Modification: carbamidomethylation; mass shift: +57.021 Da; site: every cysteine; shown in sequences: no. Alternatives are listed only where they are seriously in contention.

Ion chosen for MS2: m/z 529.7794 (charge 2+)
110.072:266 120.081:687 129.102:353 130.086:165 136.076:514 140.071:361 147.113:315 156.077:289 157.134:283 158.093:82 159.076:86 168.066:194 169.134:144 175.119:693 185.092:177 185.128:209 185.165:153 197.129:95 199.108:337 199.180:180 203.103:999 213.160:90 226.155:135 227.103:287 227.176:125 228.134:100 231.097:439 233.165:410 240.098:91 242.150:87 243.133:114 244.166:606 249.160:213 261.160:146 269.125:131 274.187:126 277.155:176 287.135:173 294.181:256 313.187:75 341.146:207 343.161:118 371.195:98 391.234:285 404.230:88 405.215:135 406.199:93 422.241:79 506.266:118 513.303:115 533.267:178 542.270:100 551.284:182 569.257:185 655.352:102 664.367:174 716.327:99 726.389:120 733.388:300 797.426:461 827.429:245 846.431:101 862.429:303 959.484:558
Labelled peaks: y1 at 147.113 | y2 at 244.166 | y3 at 391.234 | y4 at 506.266 | y6 at 733.388 | y7 at 862.429 | y8 at 959.484 | b2 at 197.129 | y1-H2O at 129.102 | y1-NH3 at 130.086 | y2-H2O at 226.155 | a2 at 169.134 | internal-PEN at 341.146 | internal-NID at 343.161 | internal-PENID at 569.257 | internal-PENIDF at 716.327 | imm(F) at 120.081
ID: VPENIDFPK - 99%
Modified residues: none
Theoretical neutral mass: 1057.5444 Da
Precursor mass error: -0.2 ppm
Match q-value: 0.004
Protein: Isoleucine--tRNA ligase, cytoplasmic (LOC118274277, A0A2H1W1Y2)
Species: Spodoptera frugiperda

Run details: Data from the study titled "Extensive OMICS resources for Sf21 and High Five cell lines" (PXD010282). The study covers Spodoptera frugiperda and Trichoplusia ni. Proteins were subjected to digestion with trypsin. These are deconvoluted peaks, so an ion of higher charge, the precursor included, can appear at its 1+ m/z.